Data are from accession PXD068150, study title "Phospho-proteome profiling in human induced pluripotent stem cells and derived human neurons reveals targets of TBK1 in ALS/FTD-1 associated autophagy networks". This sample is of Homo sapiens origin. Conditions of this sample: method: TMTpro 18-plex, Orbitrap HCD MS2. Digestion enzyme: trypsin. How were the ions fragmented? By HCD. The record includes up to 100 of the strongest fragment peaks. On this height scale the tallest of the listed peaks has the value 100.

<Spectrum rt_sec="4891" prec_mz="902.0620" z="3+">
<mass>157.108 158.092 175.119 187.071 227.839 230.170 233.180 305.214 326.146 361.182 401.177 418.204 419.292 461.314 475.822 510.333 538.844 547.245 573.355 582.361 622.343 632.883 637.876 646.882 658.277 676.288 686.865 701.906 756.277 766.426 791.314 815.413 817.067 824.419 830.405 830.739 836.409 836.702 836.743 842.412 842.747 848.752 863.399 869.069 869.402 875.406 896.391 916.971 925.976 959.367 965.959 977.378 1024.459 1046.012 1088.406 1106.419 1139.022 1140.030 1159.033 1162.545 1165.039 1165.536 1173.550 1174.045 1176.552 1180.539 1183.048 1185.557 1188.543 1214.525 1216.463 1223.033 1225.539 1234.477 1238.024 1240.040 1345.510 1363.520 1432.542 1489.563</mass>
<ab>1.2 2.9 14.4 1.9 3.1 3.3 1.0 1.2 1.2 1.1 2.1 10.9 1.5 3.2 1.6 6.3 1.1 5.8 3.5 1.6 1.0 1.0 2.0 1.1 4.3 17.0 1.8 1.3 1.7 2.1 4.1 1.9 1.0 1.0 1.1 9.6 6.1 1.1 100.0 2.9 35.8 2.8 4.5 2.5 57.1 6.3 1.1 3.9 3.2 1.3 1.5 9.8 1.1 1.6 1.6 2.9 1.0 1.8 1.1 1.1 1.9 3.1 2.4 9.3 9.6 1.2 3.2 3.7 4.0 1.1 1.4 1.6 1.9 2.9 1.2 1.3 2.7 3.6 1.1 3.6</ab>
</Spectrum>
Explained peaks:
175.119 → y1 +R
361.182 → y3 +GE
418.204 → y4 +G
547.245 → y5 +E
676.288 → y6 +E
791.314 → y7 +D
977.378 → y9 +GE
1106.419 → y10 +E
1234.477 → y11 +Q
1363.520 → y12 +E
461.314 → b1 +[TMTpro]-R
475.822 → b3(2+) +K[TMTpro]G
157.108 → y1-H2O
158.092 → y1-NH3
401.177 → y4-NH3
658.277 → y6-H2O
959.367 → y9-H2O
1088.406 → y10-H2O
1216.463 → y11-H2O
1345.510 → y12-H2O
1432.542 → y13-H3PO4
1489.563 → y14-H3PO4
510.333 → b4-H3PO4(2+)
538.844 → b5-H3PO4(2+)
622.343 → b6-H3PO4(2+)
686.865 → b7-H3PO4(2+)
815.413 → b9-H3PO4(2+)
965.959 → b12-H3PO4(2+)
869.402 → precursor-H3PO4(3+)
896.391 → precursor-NH3(3+)
305.214 → cleaved tag
Ranking:
  [TMTpro]-RK[TMTpro]GS[Phospho]GS[Phospho]EQEGEDEEGGER, probability 99%
Calculated mass: 2703.1672 Da; Error: -1.1 ppm; Matched intensity: 40%; Cleavages seen: 12 of 17; Order not shown by the fragments: K2-G3, S4-S6, G10-E11, G16-E17